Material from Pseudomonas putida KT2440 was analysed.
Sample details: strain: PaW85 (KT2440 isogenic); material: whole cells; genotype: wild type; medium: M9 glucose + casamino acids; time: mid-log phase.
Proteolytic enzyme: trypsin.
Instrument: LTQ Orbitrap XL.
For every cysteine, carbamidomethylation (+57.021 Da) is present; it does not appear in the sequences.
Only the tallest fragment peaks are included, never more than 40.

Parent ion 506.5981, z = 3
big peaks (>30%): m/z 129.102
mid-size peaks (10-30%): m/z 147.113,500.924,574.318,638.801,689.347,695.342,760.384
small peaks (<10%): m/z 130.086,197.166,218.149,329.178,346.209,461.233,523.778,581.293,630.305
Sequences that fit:
#1 KLDDASKADLDQAK, 95%
Mods: none | Error: -0.5 ppm | Intensity explained: 99% | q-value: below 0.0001 | Organism: Pseudomonas putida | Order not shown by the fragments: A5-S6
Fragment matches:
147.113: y1
218.149: y2
346.209: y3
461.233: y4
574.318: y5
689.347: y6
760.384: y7
523.778: y10^2+
581.293: y11^2+
638.801: y12^2+
695.342: y13^2+
630.305: b6
129.102: y1-H2O
130.086: y1-NH3
329.178: y3-NH3
500.924: prec-NH3^3+